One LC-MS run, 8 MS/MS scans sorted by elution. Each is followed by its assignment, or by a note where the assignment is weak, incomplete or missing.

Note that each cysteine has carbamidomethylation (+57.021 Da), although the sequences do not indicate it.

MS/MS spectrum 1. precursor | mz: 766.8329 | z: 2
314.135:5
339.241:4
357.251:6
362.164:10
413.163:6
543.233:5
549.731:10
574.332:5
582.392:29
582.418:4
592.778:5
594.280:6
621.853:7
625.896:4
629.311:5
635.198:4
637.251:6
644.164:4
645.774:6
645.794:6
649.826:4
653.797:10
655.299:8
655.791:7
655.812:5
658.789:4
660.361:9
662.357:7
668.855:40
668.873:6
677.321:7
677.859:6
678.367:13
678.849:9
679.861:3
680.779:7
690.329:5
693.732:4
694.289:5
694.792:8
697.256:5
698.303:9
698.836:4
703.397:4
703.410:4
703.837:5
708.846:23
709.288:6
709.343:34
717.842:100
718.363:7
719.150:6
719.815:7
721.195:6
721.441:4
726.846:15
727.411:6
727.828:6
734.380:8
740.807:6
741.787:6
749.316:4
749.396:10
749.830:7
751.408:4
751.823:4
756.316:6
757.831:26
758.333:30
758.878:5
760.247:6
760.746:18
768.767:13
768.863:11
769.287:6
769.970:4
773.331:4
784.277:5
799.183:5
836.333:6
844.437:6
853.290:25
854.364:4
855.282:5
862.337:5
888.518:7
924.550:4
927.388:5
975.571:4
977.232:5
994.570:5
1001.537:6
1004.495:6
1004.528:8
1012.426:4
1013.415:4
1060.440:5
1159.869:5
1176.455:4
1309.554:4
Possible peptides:
1) HSHS(+79.97)PASS(+79.97)PKPLK (highly likely)
Modified residues: phosphorylation on S4 and phosphorylation on S8 | Chemical formula: C60H99N19O24P2 | Calculated mass: 1531.6586 Da | Error: -4.8 ppm | Protein: Junctophilin-1 (JPH1, Q9HDC5) | Location: 472-484 | Order not shown by the fragments: S2-H3, P5-A6, P9-K10, L12-K13
Labelled peaks:
m/z 717.842: precursor-H3PO4^2+
m/z 758.333: precursor-NH3^2+
m/z 582.392: y5
m/z 757.831: precursor-H2O^2+
m/z 853.290: b8-H3PO4
m/z 362.164: b3
m/z 749.396: y6
m/z 698.303: y12^2+
m/z 1004.528: y9
m/z 637.251: b11^2+
m/z 357.251: y3
m/z 645.794: y11-H2O^2+
m/z 697.256: b6
m/z 784.277: b7
m/z 339.241: y3-H2O

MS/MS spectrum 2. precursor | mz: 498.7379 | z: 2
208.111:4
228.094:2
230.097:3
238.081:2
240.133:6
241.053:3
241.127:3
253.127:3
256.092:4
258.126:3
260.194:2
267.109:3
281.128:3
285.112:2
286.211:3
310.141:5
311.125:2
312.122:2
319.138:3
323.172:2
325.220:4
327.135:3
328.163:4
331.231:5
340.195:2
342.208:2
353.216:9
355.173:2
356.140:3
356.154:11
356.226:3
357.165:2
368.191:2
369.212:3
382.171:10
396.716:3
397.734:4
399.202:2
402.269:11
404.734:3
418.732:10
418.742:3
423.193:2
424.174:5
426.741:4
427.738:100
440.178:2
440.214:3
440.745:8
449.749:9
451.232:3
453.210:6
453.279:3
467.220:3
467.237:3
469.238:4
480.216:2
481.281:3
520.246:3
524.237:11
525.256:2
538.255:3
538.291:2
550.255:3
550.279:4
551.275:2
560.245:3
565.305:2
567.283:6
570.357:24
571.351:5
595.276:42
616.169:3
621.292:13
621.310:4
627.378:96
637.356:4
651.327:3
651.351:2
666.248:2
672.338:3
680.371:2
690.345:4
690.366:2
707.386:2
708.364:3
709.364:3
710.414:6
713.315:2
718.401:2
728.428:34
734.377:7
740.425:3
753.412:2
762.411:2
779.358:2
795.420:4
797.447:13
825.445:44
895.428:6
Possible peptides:
1) TS(+79.97)TGAPAAIK (highly likely)
2) T(+79.97)STGAPAAIK (less likely)
Positional isomers that this scan does not fully resolve.
Modified residues: phosphorylation on S2 | Chemical formula: C39H70N11O17P | Calculated mass: 995.4689 Da | Error: -7.6 ppm | Protein: Macrophage-capping protein (CAPG, P40121) | Location: 128-137 | Order not shown by the fragments: A5-P6, I9-K10
Labelled peaks for the first candidate:
m/z 627.378: y7
m/z 728.428: y8
m/z 570.357: y6
m/z 797.447: y9-H3PO4
m/z 402.269: y4
m/z 449.749: precursor-H3PO4^2+
m/z 353.216: PAAI internal
m/z 710.414: y8-H2O
m/z 895.428: y9
m/z 240.133: APA internal
m/z 331.231: y3
m/z 241.053: a2
m/z 260.194: y2
m/z 666.248: b7

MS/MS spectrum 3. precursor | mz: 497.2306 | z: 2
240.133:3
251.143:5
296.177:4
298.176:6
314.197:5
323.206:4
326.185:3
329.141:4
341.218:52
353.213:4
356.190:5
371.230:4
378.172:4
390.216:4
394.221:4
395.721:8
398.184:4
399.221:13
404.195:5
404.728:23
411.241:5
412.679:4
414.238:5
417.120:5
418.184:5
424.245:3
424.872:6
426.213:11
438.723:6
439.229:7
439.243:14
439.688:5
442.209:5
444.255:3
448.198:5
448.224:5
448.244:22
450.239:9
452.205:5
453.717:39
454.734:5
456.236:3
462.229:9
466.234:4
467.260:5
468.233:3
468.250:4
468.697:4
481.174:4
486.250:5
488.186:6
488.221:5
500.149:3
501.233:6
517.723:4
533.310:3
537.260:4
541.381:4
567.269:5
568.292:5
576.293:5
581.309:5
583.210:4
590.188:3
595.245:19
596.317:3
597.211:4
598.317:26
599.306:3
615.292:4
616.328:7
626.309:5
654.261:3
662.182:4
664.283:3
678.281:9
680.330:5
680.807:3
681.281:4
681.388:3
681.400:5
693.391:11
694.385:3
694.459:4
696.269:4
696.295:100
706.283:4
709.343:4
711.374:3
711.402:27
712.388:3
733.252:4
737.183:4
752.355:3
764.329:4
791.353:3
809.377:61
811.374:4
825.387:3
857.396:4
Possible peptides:
1) SPITSS(+79.97)PPK (highly likely)
2) SPITS(+79.97)SPPK (less likely)
Positional isomers that this scan does not fully resolve.
Modified residues: phosphorylation on S6 | Chemical formula: C40H69N10O17P | Calculated mass: 992.4580 Da | Error: -11.4 ppm | Protein: Protein lin-52 homolog (LIN52, Q52LA3) | Location: 48-56 | Order not shown by the fragments: P7-K9
Labelled peaks for the first candidate:
m/z 696.295: y6
m/z 809.377: y7
m/z 341.218: y3
m/z 453.717: y8^2+
m/z 711.402: y7-H3PO4
m/z 598.317: y6-H3PO4
m/z 404.728: y8-H3PO4^2+
m/z 448.244: precursor-H3PO4^2+
m/z 595.245: y5
m/z 399.221: b4
m/z 678.281: y6-H2O
m/z 298.176: b3
m/z 488.221: precursor-H2O^2+
m/z 486.250: b5
m/z 468.250: b5-H2O
m/z 323.206: y3-H2O
m/z 791.353: y7-H2O

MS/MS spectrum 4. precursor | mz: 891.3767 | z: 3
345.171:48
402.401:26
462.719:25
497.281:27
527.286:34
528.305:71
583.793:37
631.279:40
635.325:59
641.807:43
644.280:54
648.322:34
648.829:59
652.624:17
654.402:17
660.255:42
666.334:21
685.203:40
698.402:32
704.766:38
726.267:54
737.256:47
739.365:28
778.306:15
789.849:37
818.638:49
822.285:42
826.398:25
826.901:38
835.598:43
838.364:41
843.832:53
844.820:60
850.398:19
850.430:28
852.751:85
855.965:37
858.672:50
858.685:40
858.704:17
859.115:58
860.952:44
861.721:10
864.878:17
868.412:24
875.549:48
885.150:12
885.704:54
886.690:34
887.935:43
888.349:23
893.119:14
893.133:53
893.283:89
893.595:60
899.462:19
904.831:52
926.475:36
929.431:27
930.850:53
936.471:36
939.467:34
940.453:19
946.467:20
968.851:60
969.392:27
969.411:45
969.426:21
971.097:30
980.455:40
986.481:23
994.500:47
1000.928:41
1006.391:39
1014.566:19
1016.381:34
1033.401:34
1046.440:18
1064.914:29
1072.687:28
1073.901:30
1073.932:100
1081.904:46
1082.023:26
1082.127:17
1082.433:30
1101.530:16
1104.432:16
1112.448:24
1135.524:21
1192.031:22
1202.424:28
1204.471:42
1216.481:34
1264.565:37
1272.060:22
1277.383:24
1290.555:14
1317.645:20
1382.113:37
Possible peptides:
1) RKS(+79.97)NCLGTDEDSQDSSDGIPSAPR (highly likely)
Modified residues: phosphorylation on S3 | Chemical formula: C101H167N34O47PS | Calculated mass: 2671.1181 Da | Error: -3.7 ppm | Protein: Histone acetyltransferase KAT5 (KAT5, Q92993) | Location: 188-211 | Order not shown by the fragments: R1-C5, L6-T8, E10-Q13, D17-I19, P20-R24
Labelled peaks:
m/z 726.267: b5
m/z 885.704: precursor-NH3^3+
m/z 843.832: b14^2+
m/z 930.850: b16^2+
m/z 838.364: y16^2+
m/z 527.286: y5
m/z 1064.914: b19-NH3^2+
m/z 1112.448: b9
m/z 986.481: y10
m/z 899.462: y9
m/z 858.704: precursor-H3PO4^3+
m/z 1101.530: y11

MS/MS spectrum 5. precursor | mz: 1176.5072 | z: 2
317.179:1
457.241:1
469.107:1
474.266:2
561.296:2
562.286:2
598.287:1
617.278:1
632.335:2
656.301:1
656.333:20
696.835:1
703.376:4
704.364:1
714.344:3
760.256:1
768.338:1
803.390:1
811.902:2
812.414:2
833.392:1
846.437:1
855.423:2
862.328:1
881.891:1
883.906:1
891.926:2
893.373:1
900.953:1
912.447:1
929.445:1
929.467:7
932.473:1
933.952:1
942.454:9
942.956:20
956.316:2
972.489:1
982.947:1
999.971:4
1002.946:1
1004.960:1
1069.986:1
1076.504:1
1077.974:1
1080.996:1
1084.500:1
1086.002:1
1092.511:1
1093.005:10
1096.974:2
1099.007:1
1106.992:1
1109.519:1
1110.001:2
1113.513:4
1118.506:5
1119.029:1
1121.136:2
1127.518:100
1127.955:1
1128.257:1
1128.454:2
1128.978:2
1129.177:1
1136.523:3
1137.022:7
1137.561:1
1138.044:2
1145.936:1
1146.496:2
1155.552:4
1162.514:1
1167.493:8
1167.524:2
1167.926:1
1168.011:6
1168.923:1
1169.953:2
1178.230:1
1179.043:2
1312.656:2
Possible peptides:
1) S(+79.97)WDSSSPVDRPEPEAASPTTR (almost certain)
Modified residues: phosphorylation on S1 | Chemical formula: C95H147N28O40P | Calculated mass: 2351.0067 Da | Error: -2.9 ppm | Protein: Zinc finger C3HC-type protein 1 (ZC3HC1, Q86WB0) | Location: 354-374 | Order not shown by the fragments: P7-D9, P11-E12, P13-E14, P18-R21
Labelled peaks:
m/z 1127.518: precursor-H3PO4^2+
m/z 942.956: y18^2+ isotope
m/z 656.333: y12^2+
m/z 1093.005: y20^2+
m/z 942.454: y18^2+
m/z 1167.493: precursor-H2O^2+
m/z 929.467: y9
m/z 1168.011: precursor-NH3^2+
m/z 999.971: y19^2+
m/z 1155.552: y11
m/z 703.376: y7
m/z 811.902: y15^2+
m/z 561.296: y5
m/z 474.266: y4
m/z 632.335: y6
m/z 855.423: y16^2+
m/z 912.447: y9-NH3
m/z 469.107: b3
m/z 457.241: y4-NH3
m/z 1137.561: y11-H2O
m/z 1084.500: y20-NH3^2+
m/z 933.952: y18-NH3^2+
m/z 803.390: y15-NH3^2+

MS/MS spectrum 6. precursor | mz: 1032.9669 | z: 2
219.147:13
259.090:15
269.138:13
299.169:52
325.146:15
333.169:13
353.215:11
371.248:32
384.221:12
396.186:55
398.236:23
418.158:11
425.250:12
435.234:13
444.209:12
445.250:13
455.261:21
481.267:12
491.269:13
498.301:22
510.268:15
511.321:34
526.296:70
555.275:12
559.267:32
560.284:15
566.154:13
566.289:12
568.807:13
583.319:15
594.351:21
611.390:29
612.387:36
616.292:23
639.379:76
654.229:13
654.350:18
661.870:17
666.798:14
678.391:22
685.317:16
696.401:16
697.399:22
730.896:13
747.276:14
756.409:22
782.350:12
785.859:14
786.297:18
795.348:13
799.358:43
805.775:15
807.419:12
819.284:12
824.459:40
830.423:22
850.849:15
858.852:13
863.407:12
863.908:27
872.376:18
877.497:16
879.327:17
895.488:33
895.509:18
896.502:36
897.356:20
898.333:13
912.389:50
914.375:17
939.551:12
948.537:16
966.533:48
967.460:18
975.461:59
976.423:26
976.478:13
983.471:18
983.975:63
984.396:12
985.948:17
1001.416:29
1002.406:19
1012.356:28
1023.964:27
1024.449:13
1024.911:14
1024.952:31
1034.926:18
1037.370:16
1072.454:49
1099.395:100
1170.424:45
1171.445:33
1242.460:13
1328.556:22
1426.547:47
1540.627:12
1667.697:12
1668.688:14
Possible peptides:
1) LQGVGALGQAASDNS(+79.97)GPEDAK (almost certain)
Modified residues: phosphorylation on S15 | Chemical formula: C81H134N25O36P | Calculated mass: 2063.9161 Da | Error: +1.5 ppm | Order not shown by the fragments: D13-S15, P17-K21
Labelled peaks:
m/z 1099.395: y10
m/z 639.379: b7
m/z 526.296: b6
m/z 983.975: precursor-H3PO4^2+
m/z 299.169: b3
m/z 912.389: y19^2+
m/z 1072.454: y11-H3PO4
m/z 966.533: b11
m/z 1426.547: y14
m/z 1170.424: y11
m/z 799.358: y8-H3PO4
m/z 824.459: b9
m/z 559.267: y5
m/z 1024.952: precursor-NH3^2+ isotope
m/z 1001.416: y10-H3PO4
m/z 1012.356: y9
m/z 1023.964: precursor-H2O^2+
m/z 976.423: y20^2+
m/z 398.236: b4
m/z 616.292: y6
m/z 678.391: b8-H2O
m/z 498.301: a6
m/z 1328.556: y14-H3PO4
m/z 455.261: b5
m/z 895.509: b10
m/z 879.327: y8-H2O
m/z 914.375: y9-H3PO4
m/z 948.537: b11-H2O
m/z 685.317: y7-H3PO4
m/z 877.497: b10-H2O
m/z 696.401: b8
m/z 1668.688: y17 isotope
m/z 1024.449: precursor-NH3^2+
m/z 444.209: y4-H2O
m/z 863.407: y19-H3PO4^2+
m/z 1667.697: y17

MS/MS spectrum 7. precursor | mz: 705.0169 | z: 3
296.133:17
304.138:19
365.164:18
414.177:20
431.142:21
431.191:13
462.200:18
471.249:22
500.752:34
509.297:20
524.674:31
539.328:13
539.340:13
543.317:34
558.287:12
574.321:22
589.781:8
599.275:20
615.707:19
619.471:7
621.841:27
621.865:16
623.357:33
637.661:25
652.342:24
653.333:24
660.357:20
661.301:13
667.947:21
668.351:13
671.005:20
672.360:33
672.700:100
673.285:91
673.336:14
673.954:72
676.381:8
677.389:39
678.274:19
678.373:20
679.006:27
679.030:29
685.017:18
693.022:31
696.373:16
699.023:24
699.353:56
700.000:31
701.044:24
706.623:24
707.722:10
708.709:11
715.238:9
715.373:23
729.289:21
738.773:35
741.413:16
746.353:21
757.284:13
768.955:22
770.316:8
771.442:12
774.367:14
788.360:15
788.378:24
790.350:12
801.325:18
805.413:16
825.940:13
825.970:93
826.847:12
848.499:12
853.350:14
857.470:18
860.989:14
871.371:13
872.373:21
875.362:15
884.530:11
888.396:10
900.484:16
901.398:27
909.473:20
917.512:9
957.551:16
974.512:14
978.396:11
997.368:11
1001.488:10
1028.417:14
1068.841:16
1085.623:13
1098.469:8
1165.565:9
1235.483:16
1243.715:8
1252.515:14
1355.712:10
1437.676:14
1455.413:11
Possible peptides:
1) GTHS(+79.97)PPLTPEVAGLHGPRPL (highly likely)
Modified residues: phosphorylation on S4 | Chemical formula: C91H146N27O29P | Calculated mass: 2112.0517 Da | Error: -10.8 ppm | Protein: Calpain-15 (CAPN15, O75808) | Location: 1067-1086 | Order not shown by the fragments: G1-H3, P5-L7, P9-L14, G16-L20
Labelled peaks:
m/z 825.970: y16^2+
m/z 699.353: precursor-NH3^3+
m/z 672.360: precursor-H3PO4^3+
m/z 621.841: y12^2+
m/z 699.023: precursor-H2O^3+
m/z 909.473: y17^2+
m/z 365.164: b4-H3PO4
m/z 296.133: b3
m/z 1437.676: b14
m/z 853.350: b8-H2O
m/z 539.328: y5
m/z 871.371: b8
m/z 676.381: y6
m/z 770.316: b7

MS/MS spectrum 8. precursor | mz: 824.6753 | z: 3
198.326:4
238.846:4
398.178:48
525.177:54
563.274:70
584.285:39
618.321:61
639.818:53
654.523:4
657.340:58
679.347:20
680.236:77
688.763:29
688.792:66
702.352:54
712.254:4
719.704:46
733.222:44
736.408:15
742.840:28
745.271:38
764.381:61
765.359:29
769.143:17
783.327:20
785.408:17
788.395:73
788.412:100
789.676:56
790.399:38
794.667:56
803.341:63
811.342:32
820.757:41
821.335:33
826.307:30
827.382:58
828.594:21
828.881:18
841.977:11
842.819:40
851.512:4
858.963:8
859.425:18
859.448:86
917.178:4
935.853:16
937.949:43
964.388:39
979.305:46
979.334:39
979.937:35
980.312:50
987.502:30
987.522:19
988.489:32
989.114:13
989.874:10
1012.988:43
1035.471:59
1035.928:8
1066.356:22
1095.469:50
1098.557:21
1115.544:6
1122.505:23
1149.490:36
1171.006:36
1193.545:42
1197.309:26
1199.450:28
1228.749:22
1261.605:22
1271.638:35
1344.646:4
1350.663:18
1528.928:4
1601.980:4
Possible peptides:
1) S(+79.97)ESPDHM(+15.99)VSQYQQALEEIER (about even)
2) SES(+79.97)PDHM(+15.99)VSQYQQALEEIER (about even)
Positional isomers that this scan does not fully resolve.
Protein: MORC family CW-type zinc finger protein 3 (MORC3, Q14149) | Location: 763-782
Labelled peaks for the first candidate:
m/z 788.412: y6
m/z 859.448: y7
m/z 788.395: y13-NH3^2+
m/z 639.818: y10^2+
m/z 733.222: b6
m/z 842.819: b14^2+
m/z 979.334: b8
m/z 1149.490: b19^2+
m/z 987.502: y8
m/z 1066.356: b9
m/z 1261.605: y10-NH3
m/z 1098.557: y9-NH3

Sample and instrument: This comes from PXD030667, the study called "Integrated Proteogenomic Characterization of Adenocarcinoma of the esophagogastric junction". Sample organism: Homo sapiens. Protein cleavage by trypsin. The mass spectrometer used for acquisition was autoflex.